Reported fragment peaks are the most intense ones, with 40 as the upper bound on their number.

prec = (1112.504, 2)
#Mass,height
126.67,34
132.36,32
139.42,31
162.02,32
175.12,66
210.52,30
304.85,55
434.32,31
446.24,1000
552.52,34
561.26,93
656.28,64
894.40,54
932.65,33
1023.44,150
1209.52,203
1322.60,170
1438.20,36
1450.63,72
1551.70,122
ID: GLGEMNATQLWETTMDPSSR
Confidence: very likely
Mods: none | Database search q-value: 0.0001 | Protein's organism: Bacillus subtilis | Order taken from the database: G1-A7, T8-Q9, T13-M15, P17-S19
Assigned peaks: 175.12 [y1], 446.24 [y4], 561.26 [y5], 656.28 [b7-NH3], 894.40 [y8], 1023.44 [y9], 1209.52 [y10], 1322.60 [y11], 1551.70 [y13]

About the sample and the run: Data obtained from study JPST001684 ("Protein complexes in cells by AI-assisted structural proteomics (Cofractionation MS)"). The sample comes from Bacillus subtilis subsp. subtilis str. 168. Sample details: strain: 168. Proteolysis: trypsin. Recorded on Q Exactive.